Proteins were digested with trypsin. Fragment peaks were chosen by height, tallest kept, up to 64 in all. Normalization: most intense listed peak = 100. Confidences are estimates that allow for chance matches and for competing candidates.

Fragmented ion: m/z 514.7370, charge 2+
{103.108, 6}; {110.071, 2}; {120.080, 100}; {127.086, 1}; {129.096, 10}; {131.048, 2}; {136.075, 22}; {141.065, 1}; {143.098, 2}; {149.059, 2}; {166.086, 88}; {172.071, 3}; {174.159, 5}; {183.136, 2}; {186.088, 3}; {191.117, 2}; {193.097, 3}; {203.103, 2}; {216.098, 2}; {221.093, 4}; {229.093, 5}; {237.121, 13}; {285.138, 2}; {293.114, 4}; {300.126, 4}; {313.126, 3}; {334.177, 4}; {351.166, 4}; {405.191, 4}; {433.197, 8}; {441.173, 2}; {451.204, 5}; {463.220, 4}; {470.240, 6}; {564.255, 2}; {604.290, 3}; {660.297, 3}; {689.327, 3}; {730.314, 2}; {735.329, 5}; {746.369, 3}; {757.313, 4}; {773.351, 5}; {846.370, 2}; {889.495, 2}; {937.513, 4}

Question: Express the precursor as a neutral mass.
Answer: 1027.459 Da, from (m/z − 1.00728) × 2.

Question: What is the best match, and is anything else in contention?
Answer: {"LGYETNGGAF": 0.99}

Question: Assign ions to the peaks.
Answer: 166.086 [y1]; 237.121 [y2]; 351.166 [y4]; 334.177 [b3]; 463.220 [b4]; 564.255 [b5]; 735.329 [b7]; 660.297 [b6-H2O]; 846.370 [b9-NH3]; 172.071 [internal-NG]; 186.088 [internal-GGA]; 193.097 [internal-GY-CO]; 216.098 [internal-TN]; 221.093 [internal-GY]; 229.093 [internal-NGG]; 293.114 [internal-YE]; 120.080 [immonium F]; 136.075 [immonium Y]

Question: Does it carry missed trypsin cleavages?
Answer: No site was missed.

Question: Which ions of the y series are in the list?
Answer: y1, y2 and y4.

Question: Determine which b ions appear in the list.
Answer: b3, b4, b5 and b7.

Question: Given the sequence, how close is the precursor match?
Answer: Compared with the calculated m/z (514.7378), the error amounts to -1.6 ppm.